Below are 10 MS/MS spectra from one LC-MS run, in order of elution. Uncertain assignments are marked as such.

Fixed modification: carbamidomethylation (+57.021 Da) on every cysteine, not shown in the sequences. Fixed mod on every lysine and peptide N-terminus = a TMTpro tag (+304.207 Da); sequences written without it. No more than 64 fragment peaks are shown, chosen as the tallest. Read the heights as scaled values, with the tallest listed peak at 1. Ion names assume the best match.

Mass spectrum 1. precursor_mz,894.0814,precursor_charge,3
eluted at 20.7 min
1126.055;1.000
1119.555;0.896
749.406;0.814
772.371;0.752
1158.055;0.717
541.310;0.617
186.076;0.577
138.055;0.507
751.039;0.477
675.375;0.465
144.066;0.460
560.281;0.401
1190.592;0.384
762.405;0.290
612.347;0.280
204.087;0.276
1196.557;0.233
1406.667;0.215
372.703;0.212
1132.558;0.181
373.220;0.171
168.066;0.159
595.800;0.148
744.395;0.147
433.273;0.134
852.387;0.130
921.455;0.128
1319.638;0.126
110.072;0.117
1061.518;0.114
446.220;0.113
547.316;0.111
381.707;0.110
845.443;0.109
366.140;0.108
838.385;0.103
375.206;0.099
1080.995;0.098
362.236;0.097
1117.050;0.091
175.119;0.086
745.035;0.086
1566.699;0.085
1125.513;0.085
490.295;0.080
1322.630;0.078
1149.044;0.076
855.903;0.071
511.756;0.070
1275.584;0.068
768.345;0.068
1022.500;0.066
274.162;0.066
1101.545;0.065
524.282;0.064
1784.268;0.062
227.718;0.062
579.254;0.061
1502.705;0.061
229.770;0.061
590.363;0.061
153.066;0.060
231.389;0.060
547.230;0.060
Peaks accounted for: {"175.119": "y1", "373.220": "y3", "541.310": "y5", "612.347": "y6", "749.406": "y7", "375.206": "y7(2+)", "921.455": "y9", "1022.500": "y10", "511.756": "y10(2+)", "1119.555": "y11", "560.281": "y11(2+)", "1190.592": "y12", "595.800": "y12(2+)", "1319.638": "y13", "1406.667": "y14", "362.236": "b1", "433.273": "b2", "490.295": "b3", "547.316": "b4", "675.375": "b5", "762.405": "b6", "1125.513": "b9", "1196.557": "b10", "1566.699": "b14", "852.387": "b15(2+)", "524.282": "y5-NH3", "1101.545": "y11-H2O", "768.345": "y15-H2O(2+)", "744.395": "b6-H2O", "845.443": "b7-CH4SO", "1061.518": "b9-CH4SO", "1132.558": "b10-CH4SO", "1502.705": "b14-CH4SO", "138.055": "oxonium HexNAc fragment", "144.066": "oxonium HexNAc fragment", "168.066": "oxonium HexNAc-2H2O", "186.076": "oxonium HexNAc-H2O", "204.087": "oxonium HexNAc", "366.140": "oxonium HexHexNAc", "772.371": "Y0(3+)", "1158.055": "Y0(2+)", "579.254": "int PTGDHA", "110.072": "immonium H"}
Proposed peptides:
1) GAGGQSM[Oxidation]SEAPTGDHAPAPTR + O-linked sugar of composition HexNAc1Hex1 (+365.132 Da) (site open) [very likely, 90%]
Measured neutral mass: 2679.222 Da

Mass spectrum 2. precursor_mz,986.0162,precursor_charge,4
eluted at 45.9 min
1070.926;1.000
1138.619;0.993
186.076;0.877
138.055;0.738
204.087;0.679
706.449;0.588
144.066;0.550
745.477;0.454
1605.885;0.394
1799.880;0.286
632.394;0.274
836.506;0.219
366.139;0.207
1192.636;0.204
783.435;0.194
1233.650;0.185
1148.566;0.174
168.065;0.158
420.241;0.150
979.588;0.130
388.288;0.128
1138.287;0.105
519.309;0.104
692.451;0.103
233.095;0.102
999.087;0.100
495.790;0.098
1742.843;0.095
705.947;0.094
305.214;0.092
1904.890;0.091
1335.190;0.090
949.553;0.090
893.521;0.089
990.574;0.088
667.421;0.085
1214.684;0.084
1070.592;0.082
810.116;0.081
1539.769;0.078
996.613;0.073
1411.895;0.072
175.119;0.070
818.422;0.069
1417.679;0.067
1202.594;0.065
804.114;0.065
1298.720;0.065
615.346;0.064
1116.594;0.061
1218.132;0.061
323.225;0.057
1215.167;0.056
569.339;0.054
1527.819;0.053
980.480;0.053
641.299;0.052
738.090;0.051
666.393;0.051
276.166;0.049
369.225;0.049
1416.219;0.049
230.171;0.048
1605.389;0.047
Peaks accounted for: {"175.119": "y1", "276.166": "y2", "615.346": "y5", "783.435": "y7", "1539.769": "y14", "1799.880": "y16", "1116.594": "y17(2+)", "1233.650": "y19(2+)", "420.241": "b1", "519.309": "b2", "632.394": "b3", "745.477": "b4", "979.588": "b6", "1411.895": "b7", "706.449": "b7(2+)", "836.506": "b9(2+)", "949.553": "b11(2+)", "999.087": "b12(2+)", "666.393": "b12(3+)", "738.090": "b14(3+)", "810.116": "b16(3+)", "1298.720": "b18(2+)", "990.574": "b12-NH3(2+)", "138.055": "oxonium HexNAc fragment", "144.066": "oxonium HexNAc fragment", "168.065": "oxonium HexNAc-2H2O", "186.076": "oxonium HexNAc-H2O", "204.087": "oxonium HexNAc", "366.139": "oxonium HexHexNAc", "1070.926": "Y0(3+)", "1138.619": "Y1(3+)", "1605.885": "Y0(2+)", "667.421": "int PHK", "305.214": "intact tag"}
Proposed peptides:
1) DVLLPHKPYPEVSQSEPAPLETR, carrying O-linked sugar of composition HexNAc2Hex2 (+730.264 Da) at an undetermined site [very likely, 90%]
Measured neutral mass: 3940.036 Da

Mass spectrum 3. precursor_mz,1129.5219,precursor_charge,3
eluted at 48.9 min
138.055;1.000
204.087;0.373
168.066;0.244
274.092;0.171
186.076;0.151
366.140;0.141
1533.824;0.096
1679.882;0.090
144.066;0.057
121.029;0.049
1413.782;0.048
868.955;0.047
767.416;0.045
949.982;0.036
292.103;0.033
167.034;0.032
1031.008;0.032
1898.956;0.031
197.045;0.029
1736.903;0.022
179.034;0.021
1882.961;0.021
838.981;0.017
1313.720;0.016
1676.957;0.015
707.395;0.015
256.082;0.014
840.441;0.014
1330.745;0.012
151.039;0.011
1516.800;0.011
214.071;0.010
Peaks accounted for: no assignments
Proposed peptides: no reliable match
Measured neutral mass: 3385.544 Da

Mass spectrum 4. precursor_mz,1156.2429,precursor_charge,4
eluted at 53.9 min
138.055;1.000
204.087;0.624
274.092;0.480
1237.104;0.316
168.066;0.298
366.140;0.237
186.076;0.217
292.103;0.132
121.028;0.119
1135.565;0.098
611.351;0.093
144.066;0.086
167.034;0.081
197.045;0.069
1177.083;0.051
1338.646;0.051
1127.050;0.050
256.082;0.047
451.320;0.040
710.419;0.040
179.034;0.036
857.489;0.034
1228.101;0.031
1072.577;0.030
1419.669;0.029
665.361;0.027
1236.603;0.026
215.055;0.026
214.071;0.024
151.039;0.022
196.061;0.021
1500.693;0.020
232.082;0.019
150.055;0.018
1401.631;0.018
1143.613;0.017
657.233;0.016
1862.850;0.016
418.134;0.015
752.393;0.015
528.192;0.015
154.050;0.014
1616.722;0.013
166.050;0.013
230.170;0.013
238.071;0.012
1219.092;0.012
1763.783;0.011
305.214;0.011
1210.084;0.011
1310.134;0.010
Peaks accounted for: {"451.320": "y1", "611.351": "y2", "710.419": "y3", "857.489": "y4", "1072.577": "y6", "1143.613": "y7", "665.361": "b3", "752.393": "b4", "138.055": "oxonium HexNAc fragment", "144.066": "oxonium HexNAc fragment", "168.066": "oxonium HexNAc-2H2O", "186.076": "oxonium HexNAc-H2O", "204.087": "oxonium HexNAc", "274.092": "oxonium NeuAc-H2O", "292.103": "oxonium NeuAc", "366.140": "oxonium HexHexNAc", "528.192": "oxonium Hex2HexNAc", "657.233": "oxonium HexHexNAcNeuAc", "1135.565": "Y0(2+)", "1237.104": "Y1(2+)", "1310.134": "Y1+Fuc(2+)", "1338.646": "Y2(2+)", "1419.669": "Y3(2+)", "1500.693": "Y4(2+)", "305.214": "intact tag"}
Proposed peptides:
1) TCVSN[Glycan:HexNAc4Hex5Fuc1NeuAc2]CTASQFVCK selected as M+1 [very likely, 90%]
Share of listed intensity explained: 83%
Measured neutral mass: 4620.942 Da (M+1 peak)

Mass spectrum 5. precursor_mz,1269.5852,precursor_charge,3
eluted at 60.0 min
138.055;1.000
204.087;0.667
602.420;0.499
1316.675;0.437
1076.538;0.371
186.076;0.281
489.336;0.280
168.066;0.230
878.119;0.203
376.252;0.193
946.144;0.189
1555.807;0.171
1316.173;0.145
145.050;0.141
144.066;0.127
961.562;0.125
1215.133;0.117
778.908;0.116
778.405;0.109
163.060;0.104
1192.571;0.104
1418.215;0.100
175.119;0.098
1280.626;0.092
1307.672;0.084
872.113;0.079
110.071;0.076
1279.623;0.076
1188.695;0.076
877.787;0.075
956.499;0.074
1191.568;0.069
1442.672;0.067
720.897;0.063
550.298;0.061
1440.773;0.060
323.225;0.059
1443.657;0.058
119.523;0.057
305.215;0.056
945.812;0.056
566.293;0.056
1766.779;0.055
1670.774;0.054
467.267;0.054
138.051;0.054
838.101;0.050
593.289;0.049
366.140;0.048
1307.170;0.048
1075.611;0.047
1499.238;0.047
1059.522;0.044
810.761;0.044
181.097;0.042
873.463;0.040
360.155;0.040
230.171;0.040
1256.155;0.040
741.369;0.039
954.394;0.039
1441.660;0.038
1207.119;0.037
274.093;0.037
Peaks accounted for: no assignments
Proposed peptides: not identified
Measured neutral mass: 3805.734 Da

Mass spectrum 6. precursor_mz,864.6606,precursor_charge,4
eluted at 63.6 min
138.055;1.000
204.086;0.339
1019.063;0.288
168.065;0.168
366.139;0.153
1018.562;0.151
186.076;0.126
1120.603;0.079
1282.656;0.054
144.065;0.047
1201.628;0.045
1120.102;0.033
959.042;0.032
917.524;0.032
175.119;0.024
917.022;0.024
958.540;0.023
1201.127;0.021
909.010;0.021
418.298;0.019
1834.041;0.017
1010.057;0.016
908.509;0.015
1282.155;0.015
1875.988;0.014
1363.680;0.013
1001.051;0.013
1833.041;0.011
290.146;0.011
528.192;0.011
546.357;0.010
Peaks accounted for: {"175.119": "y1", "290.146": "y2", "418.298": "b1", "546.357": "b3", "138.055": "oxonium HexNAc fragment", "144.065": "oxonium HexNAc fragment", "168.065": "oxonium HexNAc-2H2O", "186.076": "oxonium HexNAc-H2O", "204.086": "oxonium HexNAc", "366.139": "oxonium HexHexNAc", "528.192": "oxonium Hex2HexNAc", "917.022": "Y0(2+)", "1018.562": "Y1(2+)", "1120.102": "Y2(2+)", "1201.127": "Y3(2+)", "1282.155": "Y4(2+)", "1833.041": "Y0", "917.524": "Y0(2+) isotope", "1019.063": "Y1(2+) isotope", "1120.603": "Y2(2+) isotope", "1201.628": "Y3(2+) isotope", "1834.041": "Y0 isotope"}
Proposed peptides:
1) LGALN[Glycan:HexNAc4Hex5]SSLQLLEDR [very likely, 90%]
Precursor error: -0.3 ppm
Share of listed intensity explained: 93%
Measured neutral mass: 3454.613 Da

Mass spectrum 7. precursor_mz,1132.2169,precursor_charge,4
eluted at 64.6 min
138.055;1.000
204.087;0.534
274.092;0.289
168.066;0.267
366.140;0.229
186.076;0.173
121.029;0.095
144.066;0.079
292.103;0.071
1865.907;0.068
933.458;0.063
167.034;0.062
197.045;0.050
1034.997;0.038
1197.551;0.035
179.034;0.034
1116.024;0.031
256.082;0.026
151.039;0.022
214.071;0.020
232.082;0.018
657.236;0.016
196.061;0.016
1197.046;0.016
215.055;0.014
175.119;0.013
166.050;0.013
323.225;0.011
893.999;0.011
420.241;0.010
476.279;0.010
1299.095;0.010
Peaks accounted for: {"175.119": "y1", "476.279": "y4", "933.458": "y8", "420.241": "b1", "138.055": "oxonium HexNAc fragment", "144.066": "oxonium HexNAc fragment", "168.066": "oxonium HexNAc-2H2O", "186.076": "oxonium HexNAc-H2O", "204.087": "oxonium HexNAc", "274.092": "oxonium NeuAc-H2O", "292.103": "oxonium NeuAc", "366.140": "oxonium HexHexNAc", "657.236": "oxonium HexHexNAcNeuAc", "1034.997": "Y2(2+)", "1116.024": "Y3(2+)", "1197.046": "Y4(2+)", "1865.907": "Y1", "1197.551": "Y4(2+) isotope"}
Proposed peptides:
1) DFYVDEN[Glycan:HexNAc5Hex6NeuAc3]TTVR selected as M+2 [very likely, 90%]
Share of listed intensity explained: 88%
Measured neutral mass: 4524.838 Da (M+2 peak)

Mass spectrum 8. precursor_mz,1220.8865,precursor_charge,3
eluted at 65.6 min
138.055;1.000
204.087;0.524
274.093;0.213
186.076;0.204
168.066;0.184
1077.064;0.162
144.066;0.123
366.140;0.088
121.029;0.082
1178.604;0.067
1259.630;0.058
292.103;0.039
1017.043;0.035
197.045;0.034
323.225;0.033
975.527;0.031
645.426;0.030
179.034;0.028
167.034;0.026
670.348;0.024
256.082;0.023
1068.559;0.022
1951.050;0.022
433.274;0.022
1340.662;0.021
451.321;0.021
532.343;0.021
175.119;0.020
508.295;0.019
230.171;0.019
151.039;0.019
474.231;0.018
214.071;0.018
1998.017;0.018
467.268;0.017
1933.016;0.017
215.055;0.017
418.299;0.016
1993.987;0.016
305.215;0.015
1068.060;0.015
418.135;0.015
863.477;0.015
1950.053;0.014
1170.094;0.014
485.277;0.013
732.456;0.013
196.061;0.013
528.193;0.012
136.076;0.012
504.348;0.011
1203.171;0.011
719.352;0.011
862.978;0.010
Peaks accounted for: {"175.119": "y1", "433.274": "b1", "532.343": "b2", "645.426": "b3", "732.456": "b4", "504.348": "a2", "138.055": "oxonium HexNAc fragment", "144.066": "oxonium HexNAc fragment", "168.066": "oxonium HexNAc-2H2O", "186.076": "oxonium HexNAc-H2O", "204.087": "oxonium HexNAc", "274.093": "oxonium NeuAc-H2O", "292.103": "oxonium NeuAc", "366.140": "oxonium HexHexNAc", "528.193": "oxonium Hex2HexNAc", "975.527": "Y0(2+)", "1077.064": "Y1(2+)", "1178.604": "Y2(2+)", "1259.630": "Y3(2+)", "1340.662": "Y4(2+)", "1950.053": "Y0", "136.076": "immonium Y", "305.215": "intact tag", "1951.050": "Y0 isotope"}
Proposed peptides:
1) QVLSYGQN[Glycan:HexNAc3Hex5NeuAc1]LSFSFR [very likely, 90%]
Precursor error: +1.9 ppm
Share of listed intensity explained: 82%
Measured neutral mass: 3659.638 Da

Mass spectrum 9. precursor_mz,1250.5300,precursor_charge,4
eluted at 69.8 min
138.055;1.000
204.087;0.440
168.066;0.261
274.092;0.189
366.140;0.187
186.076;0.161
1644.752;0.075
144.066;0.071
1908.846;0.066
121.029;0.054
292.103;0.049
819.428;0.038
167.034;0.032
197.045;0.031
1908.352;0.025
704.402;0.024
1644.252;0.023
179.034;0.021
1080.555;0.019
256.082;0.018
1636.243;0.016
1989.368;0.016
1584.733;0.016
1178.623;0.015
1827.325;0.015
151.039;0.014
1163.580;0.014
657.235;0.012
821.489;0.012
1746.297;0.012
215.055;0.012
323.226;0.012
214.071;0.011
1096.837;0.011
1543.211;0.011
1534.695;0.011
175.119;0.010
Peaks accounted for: no assignments
Proposed peptides: no peptide assigned
Measured neutral mass: 4998.091 Da

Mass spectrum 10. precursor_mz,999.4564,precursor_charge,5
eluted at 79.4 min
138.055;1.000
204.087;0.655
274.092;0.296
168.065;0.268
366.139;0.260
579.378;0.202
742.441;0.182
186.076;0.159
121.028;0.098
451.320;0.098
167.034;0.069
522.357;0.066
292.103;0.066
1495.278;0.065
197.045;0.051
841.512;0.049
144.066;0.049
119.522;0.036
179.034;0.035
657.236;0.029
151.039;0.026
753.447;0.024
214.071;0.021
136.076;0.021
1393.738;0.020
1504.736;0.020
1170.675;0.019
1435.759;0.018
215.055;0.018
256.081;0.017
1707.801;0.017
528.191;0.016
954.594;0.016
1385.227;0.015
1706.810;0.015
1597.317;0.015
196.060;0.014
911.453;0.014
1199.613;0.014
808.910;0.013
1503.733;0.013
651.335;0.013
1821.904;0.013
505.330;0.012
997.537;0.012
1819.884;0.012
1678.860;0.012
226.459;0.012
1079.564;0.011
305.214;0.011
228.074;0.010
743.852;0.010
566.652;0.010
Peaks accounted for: {"451.320": "y1", "522.357": "y2", "579.378": "y3", "742.441": "y4", "841.512": "y5", "954.594": "y6", "1170.675": "y8", "505.330": "b2", "753.447": "b4", "1503.733": "b10", "1079.564": "b7-H2O", "138.055": "oxonium HexNAc fragment", "144.066": "oxonium HexNAc fragment", "168.065": "oxonium HexNAc-2H2O", "186.076": "oxonium HexNAc-H2O", "204.087": "oxonium HexNAc", "274.092": "oxonium NeuAc-H2O", "292.103": "oxonium NeuAc", "366.139": "oxonium HexHexNAc", "528.191": "oxonium Hex2HexNAc", "657.236": "oxonium HexHexNAcNeuAc", "1393.738": "Y0(2+)", "1495.278": "Y1(2+)", "136.076": "immonium Y", "305.214": "intact tag", "1504.736": "b10 isotope"}
Proposed peptides:
1) SLTFN[Glycan:HexNAc4Hex5NeuAc2]ETYQDISELVYGAK selected as M+2 [very likely, 90%]
Share of listed intensity explained: 86%
Measured neutral mass: 4992.246 Da (M+2 peak)

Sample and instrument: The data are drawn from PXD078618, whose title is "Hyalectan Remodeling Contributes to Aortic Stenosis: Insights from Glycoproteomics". Organism(s): Homo sapiens. The sample: material: aortic valve leaflet; extract: guanidine HCl extract, glycopeptide enriched (HILIC-Z); multiplexed groups: control valve, noncalcified and calcified regions of diseased valve, pooled reference. Proteolytic enzyme: trypsin. Mass spectrometer Orbitrap Ascend, fragmentation HCD.